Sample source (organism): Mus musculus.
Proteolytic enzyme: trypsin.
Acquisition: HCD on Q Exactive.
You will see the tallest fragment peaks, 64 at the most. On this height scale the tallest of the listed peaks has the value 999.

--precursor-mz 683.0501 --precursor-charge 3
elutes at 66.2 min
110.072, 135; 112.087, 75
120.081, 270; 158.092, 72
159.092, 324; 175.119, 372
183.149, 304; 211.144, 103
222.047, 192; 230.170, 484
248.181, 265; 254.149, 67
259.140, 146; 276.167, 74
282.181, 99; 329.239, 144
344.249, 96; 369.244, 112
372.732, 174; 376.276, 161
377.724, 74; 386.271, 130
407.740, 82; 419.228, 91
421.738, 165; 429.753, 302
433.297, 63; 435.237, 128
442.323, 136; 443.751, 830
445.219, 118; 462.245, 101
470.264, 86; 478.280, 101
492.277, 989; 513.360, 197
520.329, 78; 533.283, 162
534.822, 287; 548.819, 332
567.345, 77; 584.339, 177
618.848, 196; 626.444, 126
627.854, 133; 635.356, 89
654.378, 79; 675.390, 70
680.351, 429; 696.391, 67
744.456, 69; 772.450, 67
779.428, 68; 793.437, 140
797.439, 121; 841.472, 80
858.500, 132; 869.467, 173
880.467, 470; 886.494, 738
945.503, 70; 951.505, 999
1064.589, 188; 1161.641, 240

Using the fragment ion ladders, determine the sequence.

Precursor record: m/z 683.0501 | charge 3+ | neutral mass 2046.128 Da.

y ladder, starting at 19.018 for water plus a proton, read from the C-terminus:
y1 175.119: +156.101 = R
y2 276.167: +101.048 = T
y3 462.245: +186.078 = W
y4 533.283: +71.038 = A
y5 680.351: +147.068 = F
y6 793.437: +113.086 = L/I
y7 880.467: +87.030 = S
y8 951.505: +71.038 = A
y9 1064.589: +113.084 = L/I
y10 1161.641: +97.052 = P
Last y -> MH+ (whole peptide): 885.49 = a stretch that the mass alone does not identify

Beginning at a proton (1.007), read the b ions from the N-terminus:
b1 386.271: +385.264 = R with the terminal +229.16
b(n) 772.450: +386.179 = a stretch that the mass alone does not identify
b(n) 886.494: +114.044 = N

Result: (tmt)-R<gap 386.179>NPLASLFAWTR, incomplete where a mass is shown. Leu and Ile weigh the same, so both are written L.

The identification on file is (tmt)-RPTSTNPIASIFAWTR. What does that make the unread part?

Gap 386.179 -> PTST (386.180)
Its calculated mass is 2046.121 Da, and the precursor gives 2046.128.

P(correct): 99%
Assigned peaks: {"112.087": "immonium R-NH3", "120.081": "immonium F", "158.092": "y1-NH3", "159.092": "immonium W", "175.119": "y1", "183.149": "internal PI-CO", "211.144": "internal PI", "230.170": "tag ion", "259.140": "y2-NH3", "276.167": "y2", "282.181": "internal PIA", "377.724": "b5-H2O^2", "386.271": "b1", "419.228": "internal ASIF", "435.237": "b6-NH3^2", "443.751": "b6^2", "445.219": "y3-NH3", "462.245": "y3", "492.277": "b7^2", "533.283": "y4", "548.819": "b8^2", "567.345": "b3-NH3", "584.339": "b9^2", "618.848": "b10-H2O^2", "627.854": "b10^2", "654.378": "b4-NH3", "675.390": "b11-H2O^2", "680.351": "y5", "744.456": "a5", "772.450": "b5", "793.437": "y6", "858.500": "a6", "869.467": "b6-NH3", "880.467": "y7", "886.494": "b6", "951.505": "y8", "1064.589": "y9", "1161.641": "y10"}